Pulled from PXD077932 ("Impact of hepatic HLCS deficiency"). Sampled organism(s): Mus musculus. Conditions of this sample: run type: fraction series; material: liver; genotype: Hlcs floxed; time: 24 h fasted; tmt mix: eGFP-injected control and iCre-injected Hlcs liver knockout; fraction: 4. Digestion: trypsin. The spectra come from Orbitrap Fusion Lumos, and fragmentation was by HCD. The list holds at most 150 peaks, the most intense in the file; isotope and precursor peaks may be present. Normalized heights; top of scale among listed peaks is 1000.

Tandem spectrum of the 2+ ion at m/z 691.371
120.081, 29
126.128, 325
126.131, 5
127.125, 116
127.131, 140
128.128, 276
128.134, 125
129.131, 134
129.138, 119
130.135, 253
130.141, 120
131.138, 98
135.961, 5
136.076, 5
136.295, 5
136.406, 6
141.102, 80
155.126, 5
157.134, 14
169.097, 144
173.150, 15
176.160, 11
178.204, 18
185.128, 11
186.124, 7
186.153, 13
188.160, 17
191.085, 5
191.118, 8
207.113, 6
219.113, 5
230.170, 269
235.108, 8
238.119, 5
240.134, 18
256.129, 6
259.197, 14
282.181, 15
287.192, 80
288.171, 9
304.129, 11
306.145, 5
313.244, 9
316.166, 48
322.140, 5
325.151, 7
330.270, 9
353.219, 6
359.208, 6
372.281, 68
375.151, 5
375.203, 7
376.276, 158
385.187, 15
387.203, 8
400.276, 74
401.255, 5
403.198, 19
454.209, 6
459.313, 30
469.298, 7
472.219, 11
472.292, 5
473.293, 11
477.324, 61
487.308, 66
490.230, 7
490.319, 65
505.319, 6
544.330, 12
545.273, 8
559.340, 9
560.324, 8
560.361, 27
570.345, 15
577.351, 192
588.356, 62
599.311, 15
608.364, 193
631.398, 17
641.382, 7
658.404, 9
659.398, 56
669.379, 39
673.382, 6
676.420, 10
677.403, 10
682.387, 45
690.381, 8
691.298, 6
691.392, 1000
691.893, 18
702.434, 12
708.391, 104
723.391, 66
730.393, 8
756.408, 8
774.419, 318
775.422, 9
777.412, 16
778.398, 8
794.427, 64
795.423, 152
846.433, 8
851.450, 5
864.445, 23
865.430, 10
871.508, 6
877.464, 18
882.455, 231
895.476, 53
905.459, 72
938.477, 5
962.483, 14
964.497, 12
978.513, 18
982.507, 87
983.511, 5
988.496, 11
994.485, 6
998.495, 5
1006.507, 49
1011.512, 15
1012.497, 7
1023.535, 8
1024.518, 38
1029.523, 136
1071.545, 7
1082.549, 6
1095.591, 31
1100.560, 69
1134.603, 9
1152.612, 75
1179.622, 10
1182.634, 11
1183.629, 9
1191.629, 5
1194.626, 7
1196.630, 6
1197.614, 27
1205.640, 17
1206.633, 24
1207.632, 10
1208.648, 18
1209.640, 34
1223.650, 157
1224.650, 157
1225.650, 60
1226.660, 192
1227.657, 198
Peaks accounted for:
- 376.276: y1
- 490.319: y2
- 577.351: y3
- 708.391: y4
- 795.423: y5
- 882.455: y6
- 1029.523: y7
- 1100.560: y8
- 1197.614: y9
- 599.311: y9^2
- 185.128: b2
- 282.181: b3
- 353.219: b4
- 473.293: y2-NH3
- 559.340: y3-H2O
- 560.324: y3-NH3
- 690.381: y4-H2O
- 777.412: y5-H2O
- 778.398: y5-NH3
- 864.445: y6-H2O
- 865.430: y6-NH3
- 1011.512: y7-H2O
- 1012.497: y7-NH3
- 1082.549: y8-H2O
- 157.134: a2
- 240.134: internal-APA
- 304.129: internal-FSS-H2O
- 306.145: internal-AFS
- 316.166: internal-PAF
- 322.140: internal-FSS
- 387.203: internal-APAF
- 403.198: internal-PAFS
- 490.230: internal-PAFSS
- 120.081: imm(F)
- 230.170: tag ion
- 126.128: reporter ion
- 126.131: reporter ion
- 127.125: reporter ion
- 127.131: reporter ion
- 128.128: reporter ion
- 128.134: reporter ion
- 129.131: reporter ion
- 129.138: reporter ion
- 130.135: reporter ion
- 130.141: reporter ion
- 131.138: reporter ion
Best hit: IAPAFSSMSNK[+229.1629]
Estimated probability: 99%
Mods: a TMT 6/10/11-plex tag on K11
Elemental formula: C58[13C]4H101N14[15N]O18S
Theoretical neutral mass: 1380.7274 Da
Share of listed intensity explained: 44%
Cleavages seen: 9 of 10
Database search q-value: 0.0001
Protein match: Thioredoxin-like protein 1 (Txnl1, Q8CDN6)
Taxon: Mus musculus
Measured neutral mass: 1380.727 Da
Order not shown by the fragments: I1-A2